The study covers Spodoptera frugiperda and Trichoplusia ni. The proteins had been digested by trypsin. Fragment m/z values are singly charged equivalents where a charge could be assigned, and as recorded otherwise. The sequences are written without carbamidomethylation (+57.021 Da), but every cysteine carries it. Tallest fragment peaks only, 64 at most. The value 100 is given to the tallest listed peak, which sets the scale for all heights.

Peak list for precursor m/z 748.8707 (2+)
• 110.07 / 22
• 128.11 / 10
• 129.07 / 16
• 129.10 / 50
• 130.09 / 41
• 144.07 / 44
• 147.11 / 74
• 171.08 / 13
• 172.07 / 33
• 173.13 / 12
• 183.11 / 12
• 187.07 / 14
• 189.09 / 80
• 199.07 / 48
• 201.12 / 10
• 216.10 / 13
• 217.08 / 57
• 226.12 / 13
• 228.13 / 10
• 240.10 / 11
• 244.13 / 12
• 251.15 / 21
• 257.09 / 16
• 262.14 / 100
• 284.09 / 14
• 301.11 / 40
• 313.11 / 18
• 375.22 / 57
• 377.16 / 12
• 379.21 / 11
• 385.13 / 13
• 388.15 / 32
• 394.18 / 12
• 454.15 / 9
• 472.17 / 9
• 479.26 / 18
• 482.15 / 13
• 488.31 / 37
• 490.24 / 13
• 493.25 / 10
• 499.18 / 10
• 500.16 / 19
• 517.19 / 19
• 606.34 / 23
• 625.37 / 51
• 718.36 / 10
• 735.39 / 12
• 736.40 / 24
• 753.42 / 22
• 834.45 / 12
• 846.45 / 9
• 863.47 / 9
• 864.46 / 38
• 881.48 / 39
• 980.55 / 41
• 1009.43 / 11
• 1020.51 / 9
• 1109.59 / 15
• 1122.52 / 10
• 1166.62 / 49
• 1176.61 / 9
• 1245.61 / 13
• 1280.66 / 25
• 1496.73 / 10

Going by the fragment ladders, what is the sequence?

For the precursor at m/z 748.8707 in charge state 2+, the neutral mass is 1495.727 Da.

Start at 19.018 (water plus a proton) and follow the y series from the C-terminus:
y1 147.11: +128.09 = K
y2 262.14: +115.03 = D
y3 375.22: +113.08 = L/I
y4 488.31: +113.09 = L/I
y5 625.37: +137.06 = H
y6 753.42: +128.05 = Q
y7 881.48: +128.06 = Q
y8 980.55: +99.07 = V
y9 1109.59: +129.04 = E
y10 1166.62: +57.03 = G
y11 1280.66: +114.04 = N
Beyond the last y ion, up to the whole peptide (MH+): 216.07 = maybe D + T, or E + S; order not shown

Take a proton (1.007) as the start and read the b series from the N-terminus:
b2 217.08: +216.07 = maybe D + T, or E + S; order not shown
b4 388.15: +171.07 = maybe G + N; order not shown
b5 517.19: +129.04 = E
b ion 1009.43: +492.24 = an open gap
b ion 1122.52: +113.09 = L/I
From the final b ion to the full peptide (MH+, water subtracted): 356.20 = an open gap

What the steps support is (216.07 Da)NGEVQQHLLDK; they leave the rest open. Any L could be I.

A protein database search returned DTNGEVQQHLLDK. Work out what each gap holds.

The gap of 216.07 is DT, calculated 216.075.
Its calculated mass is 1495.727 Da, and the precursor gives 1495.727.

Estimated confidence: near certain
Fragment matches: [(110.07, "imm H"), (129.10, "y1-H2O"), (130.09, "y1-NH3"), (147.11, "y1"), (172.07, "internal NG"), (187.07, "internal GE"), (189.09, "a2"), (199.07, "b2-H2O"), (216.10, "internal TN"), (217.08, "b2"), (228.13, "internal VQ"), (244.13, "y2-H2O"), (251.15, "internal HL"), (262.14, "y2"), (301.11, "internal NGE"), (313.11, "b3-H2O"), (375.22, "y3"), (379.21, "internal QHL"), (388.15, "b4"), (394.18, "internal QQH"), (479.26, "internal HLLD"), (488.31, "y4"), (493.25, "internal VQQH"), (499.18, "b5-H2O"), (500.16, "b5-NH3"), (517.19, "b5"), (625.37, "y5"), (736.40, "y6-NH3"), (753.42, "y6"), (863.47, "y7-H2O"), (864.46, "y7-NH3"), (881.48, "y7"), (980.55, "y8"), (1009.43, "b9"), (1109.59, "y9"), (1122.52, "b10"), (1166.62, "y10"), (1280.66, "y11"), (1496.73, "p")]